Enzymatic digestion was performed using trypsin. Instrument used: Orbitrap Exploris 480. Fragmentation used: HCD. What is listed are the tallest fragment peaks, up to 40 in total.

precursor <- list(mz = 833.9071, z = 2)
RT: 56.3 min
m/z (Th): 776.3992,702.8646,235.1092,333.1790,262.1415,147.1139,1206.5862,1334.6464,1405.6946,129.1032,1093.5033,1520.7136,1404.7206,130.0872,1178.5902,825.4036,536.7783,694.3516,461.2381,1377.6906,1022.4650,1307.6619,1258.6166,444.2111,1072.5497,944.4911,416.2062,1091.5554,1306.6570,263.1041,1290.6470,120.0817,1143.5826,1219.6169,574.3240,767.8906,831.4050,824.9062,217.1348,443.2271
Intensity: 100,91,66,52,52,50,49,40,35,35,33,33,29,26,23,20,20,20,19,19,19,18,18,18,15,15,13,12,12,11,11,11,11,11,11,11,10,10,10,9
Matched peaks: 120.0817 [F immonium], 129.1032 [y1-H2O+], 130.0872 [y1-NH3+], 147.1139 [y1+], 235.1092 [a2+], 262.1415 [y2+], 263.1041 [b2+], 333.1790 [y3+], 443.2271 [y4-H2O+], 444.2111 [y4-NH3+], 461.2381 [y4+], 574.3240 [y5+], 694.3516 [y12-NH3++], 702.8646 [y12++], 767.8906 [y13-NH3++], 776.3992 [y13++], 824.9062 [parent-H2O++], 825.4036 [parent-NH3++], 1022.4650 [b8+], 1093.5033 [b9+], 1178.5902 [a10+], 1206.5862 [b10+], 1290.6470 [y11-NH3+], 1306.6570 [a11+], 1307.6619 [y11+], 1334.6464 [b11+], 1377.6906 [a12+], 1404.7206 [y12+], 1405.6946 [b12+], 1520.7136 [b13+]
Peptide call: DFPFTREEALQADK (prob. 99%)
Modifications: none; Theoretical neutral mass: 1665.7999 Da; Error: -0.1 ppm; Matched intensity: 87%; Backbone bonds with an ion: 9 of 13; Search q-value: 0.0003; Order not fixed by the main ion series: F4-E8